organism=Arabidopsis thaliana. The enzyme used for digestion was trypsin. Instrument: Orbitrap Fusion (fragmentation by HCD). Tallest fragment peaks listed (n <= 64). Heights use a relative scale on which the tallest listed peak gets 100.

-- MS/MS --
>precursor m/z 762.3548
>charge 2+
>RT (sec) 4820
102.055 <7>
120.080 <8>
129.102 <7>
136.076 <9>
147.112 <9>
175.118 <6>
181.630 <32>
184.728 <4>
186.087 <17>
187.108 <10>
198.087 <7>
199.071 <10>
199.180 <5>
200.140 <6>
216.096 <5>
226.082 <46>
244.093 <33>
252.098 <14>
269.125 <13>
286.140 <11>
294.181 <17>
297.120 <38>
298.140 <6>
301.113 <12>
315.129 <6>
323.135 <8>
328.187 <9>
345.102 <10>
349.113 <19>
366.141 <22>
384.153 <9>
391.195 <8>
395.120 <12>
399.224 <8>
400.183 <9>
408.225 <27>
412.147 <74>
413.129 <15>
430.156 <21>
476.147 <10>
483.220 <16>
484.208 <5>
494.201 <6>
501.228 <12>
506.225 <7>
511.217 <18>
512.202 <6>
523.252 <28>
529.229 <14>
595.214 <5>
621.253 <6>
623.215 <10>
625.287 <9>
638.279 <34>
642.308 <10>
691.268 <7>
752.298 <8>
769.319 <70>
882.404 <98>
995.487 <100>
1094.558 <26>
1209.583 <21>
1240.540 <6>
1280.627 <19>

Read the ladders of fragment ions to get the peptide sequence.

Since the precursor at m/z 762.3548 has charge 2+, its neutral mass is 1522.695 Da.

y ladder (C-terminus first), start = water + proton (19.018):
y1 147.112: +128.094 = K
y2 294.181: +147.069 = F
y3 408.225: +114.044 = N
y4 523.252: +115.027 = D
y5 638.279: +115.027 = D
y6 769.319: +131.040 = M
y7 882.404: +113.085 = L/I
y8 995.487: +113.083 = L/I
y9 1094.558: +99.071 = V
y10 1209.583: +115.025 = D
y11 1280.627: +71.044 = A
From the last y ion to the intact peptide (MH+): 243.08 = a gap that could be D + Q, or E + N

b fragments, read from the N-terminus, starting with one proton (1.007):
b2 244.093: +243.086 = a gap that could be D + Q, or E + N, or G + W
b3 315.129: +71.036 = A
b4 430.156: +115.027 = D
b5 529.229: +99.073 = V
b6 642.308: +113.079 = L/I

Partial sequence: {243.086}ADVLLMDDNFK. L stands for leucine or isoleucine, which have the same mass.

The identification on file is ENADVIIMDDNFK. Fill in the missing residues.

243.086 Da is EN, whose residues add up to 243.086.
Peptide mass: 1522.697 Da (calculated).

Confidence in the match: 99%
Ions assigned: 102.055 [a1], 120.080 [immonium F], 129.102 [y1-H2O], 147.112 [y1], 186.087 [NA internal], 216.096 [a2], 226.082 [b2-H2O], 244.093 [b2], 286.140 [ADV internal], 294.181 [y2], 297.120 [b3-H2O], 301.113 [NAD internal], 315.129 [b3], 328.187 [DVI internal], 345.102 [DDN internal], 391.195 [y3-NH3], 399.224 [ADVI internal], 400.183 [NADV internal], 408.225 [y3], 412.147 [b4-H2O], 413.129 [b4-NH3], 430.156 [b4], 476.147 [MDDN internal], 501.228 [a5], 506.225 [y4-NH3], 511.217 [b5-H2O], 512.202 [b5-NH3], 523.252 [y4], 529.229 [b5], 621.253 [y5-NH3], 625.287 [b6-NH3], 638.279 [y5], 642.308 [b6], 752.298 [y6-NH3], 769.319 [y6], 882.404 [y7], 995.487 [y8], 1094.558 [y9], 1209.583 [y10], 1280.627 [y11]